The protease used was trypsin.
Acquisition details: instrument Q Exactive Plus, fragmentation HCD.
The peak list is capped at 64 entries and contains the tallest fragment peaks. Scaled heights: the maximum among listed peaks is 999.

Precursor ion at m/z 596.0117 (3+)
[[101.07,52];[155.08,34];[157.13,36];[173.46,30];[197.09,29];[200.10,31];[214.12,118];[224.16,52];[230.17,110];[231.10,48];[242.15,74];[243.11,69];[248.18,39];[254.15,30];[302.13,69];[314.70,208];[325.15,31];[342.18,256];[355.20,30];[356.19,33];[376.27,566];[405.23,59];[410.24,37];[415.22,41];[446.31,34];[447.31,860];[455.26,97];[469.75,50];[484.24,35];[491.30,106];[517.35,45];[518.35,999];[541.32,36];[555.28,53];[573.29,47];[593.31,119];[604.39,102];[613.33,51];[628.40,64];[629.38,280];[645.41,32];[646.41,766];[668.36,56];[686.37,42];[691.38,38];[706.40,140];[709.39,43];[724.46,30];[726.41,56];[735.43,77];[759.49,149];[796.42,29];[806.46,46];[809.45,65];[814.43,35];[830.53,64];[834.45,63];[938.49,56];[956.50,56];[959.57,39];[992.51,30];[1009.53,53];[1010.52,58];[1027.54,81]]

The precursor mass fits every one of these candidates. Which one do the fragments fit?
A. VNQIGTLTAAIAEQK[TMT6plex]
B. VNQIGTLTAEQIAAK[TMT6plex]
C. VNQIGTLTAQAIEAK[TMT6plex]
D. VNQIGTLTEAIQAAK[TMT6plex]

Pick D, VNQIGTLTEAIQAAK[TMT6plex].

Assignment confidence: 0.99
Annotated peaks:
- y1+, 376.27
- y2+, 447.31
- y2++, 224.16
- y3+, 518.35
- y4+, 646.41
- y5+, 759.49
- y6+, 830.53
- y7+, 959.57
- b2+, 214.12
- b3+, 342.18
- b4+, 455.26
- b6+, 613.33
- b7+, 726.41
- b9+, 956.50
- b10+, 1027.54
- y4-H2O+, 628.40
- y4-NH3+, 629.38
- b2-NH3+, 197.09
- b3-NH3+, 325.15
- b7-NH3+, 709.39
- b8-H2O+, 809.45
- b9-H2O+, 938.49
- b10-H2O+, 1009.53
- int QA, 200.10
- int TE, 231.10
- int QI, 242.15
- int NQ, 243.11
- int TEA, 302.13
- int NQI, 356.19
- int LTEA, 415.22
- immonium Q, 101.07
- whole tag, 230.17